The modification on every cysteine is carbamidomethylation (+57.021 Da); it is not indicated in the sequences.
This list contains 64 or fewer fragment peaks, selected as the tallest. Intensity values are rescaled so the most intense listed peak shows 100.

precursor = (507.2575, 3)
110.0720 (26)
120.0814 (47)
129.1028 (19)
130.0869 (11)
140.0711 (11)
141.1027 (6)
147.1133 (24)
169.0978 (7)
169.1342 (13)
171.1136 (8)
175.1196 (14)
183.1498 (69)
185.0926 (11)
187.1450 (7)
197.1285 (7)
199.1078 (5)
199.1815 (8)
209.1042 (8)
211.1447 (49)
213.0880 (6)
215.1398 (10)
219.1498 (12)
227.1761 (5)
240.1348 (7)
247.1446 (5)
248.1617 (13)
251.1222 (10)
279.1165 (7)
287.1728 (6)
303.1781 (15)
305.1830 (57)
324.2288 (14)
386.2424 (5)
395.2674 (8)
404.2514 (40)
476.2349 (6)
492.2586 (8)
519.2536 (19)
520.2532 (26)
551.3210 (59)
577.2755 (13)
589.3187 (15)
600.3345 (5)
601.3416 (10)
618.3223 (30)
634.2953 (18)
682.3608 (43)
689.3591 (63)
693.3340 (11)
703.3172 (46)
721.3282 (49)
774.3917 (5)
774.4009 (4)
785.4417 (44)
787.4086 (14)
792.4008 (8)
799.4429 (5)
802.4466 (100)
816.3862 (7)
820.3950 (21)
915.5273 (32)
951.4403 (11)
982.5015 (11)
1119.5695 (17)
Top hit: ETVAHGGSVMFVGTK (prob. 0.99)
Modifications: none; Elemental formula: C66H106N18O21S; Calculated mass: 1518.7501 Da; Mass error: +0.4 ppm; Matched intensity: 41%; Backbone bonds with an ion: 8 of 14; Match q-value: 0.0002; From protein: Small ribosomal subunit protein uS2 (rpsB, A0ABY3Z2H7); Residues: 59-73; Species: Streptomyces rimosus; Measured neutral mass: 1518.751 Da; Order not shown by the fragments: E1-A4, G6-V9
Ions assigned: y5 551.3210, y3 305.1830, b8-18 721.3282, imm F 120.0814, y6 682.3608, y4 404.2514, imm H 110.0720, b5-18 520.2532, y1 147.1133, b9-18 820.3950, y1-18 129.1028, b7-18 634.2953, y11 1119.5695, y2 248.1617, b6-18 577.2755, y1-17 130.0869, b10-18 951.4403, y10 982.5015, b2-18 213.0880, y3-18 287.1728, y4-18 386.2424

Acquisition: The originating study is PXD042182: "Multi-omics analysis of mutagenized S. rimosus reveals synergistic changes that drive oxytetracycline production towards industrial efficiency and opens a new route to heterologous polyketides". Material from Streptomyces rimosus subsp. rimosus was analysed. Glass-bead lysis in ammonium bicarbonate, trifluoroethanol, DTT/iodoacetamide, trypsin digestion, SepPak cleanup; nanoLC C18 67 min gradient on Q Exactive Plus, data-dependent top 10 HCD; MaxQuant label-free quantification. Conditions of this sample: material: cells. Digested with trypsin. Charge deconvolution was applied to those fragments whose charge was readable.